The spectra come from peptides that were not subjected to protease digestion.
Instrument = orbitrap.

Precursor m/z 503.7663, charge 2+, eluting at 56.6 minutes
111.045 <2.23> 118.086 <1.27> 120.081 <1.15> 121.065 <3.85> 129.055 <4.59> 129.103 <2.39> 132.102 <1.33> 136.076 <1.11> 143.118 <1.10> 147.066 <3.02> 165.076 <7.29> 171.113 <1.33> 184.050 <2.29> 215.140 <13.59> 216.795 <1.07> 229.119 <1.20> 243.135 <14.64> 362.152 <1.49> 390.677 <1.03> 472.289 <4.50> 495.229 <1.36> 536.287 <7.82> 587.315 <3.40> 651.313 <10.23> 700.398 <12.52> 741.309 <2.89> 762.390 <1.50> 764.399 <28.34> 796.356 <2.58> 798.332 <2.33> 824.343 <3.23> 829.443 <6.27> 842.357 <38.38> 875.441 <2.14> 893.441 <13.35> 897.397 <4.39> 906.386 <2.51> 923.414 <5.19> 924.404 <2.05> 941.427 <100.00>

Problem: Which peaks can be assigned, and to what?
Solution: 132.102 y1 +I | 536.287 y4 +M(ox)RT | 651.313 y5 +D | 764.399 y6 +L | 893.441 y7 +E | 243.135 b2 +IE | 472.289 y4-CH4SO | 587.315 y5-CH4SO | 700.398 y6-CH4SO | 829.443 y7-CH4SO | 215.140 a2

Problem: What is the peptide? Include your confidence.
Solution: IELDM(ox)RTI (very high, 99%)

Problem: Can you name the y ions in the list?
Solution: y1, y4, y5, y6 and y7.

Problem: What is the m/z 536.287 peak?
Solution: Ion: y4. m/z: 536.287. Corresponds to the last 4 residues (MRTI), charge 1+.

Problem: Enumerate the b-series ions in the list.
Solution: b2.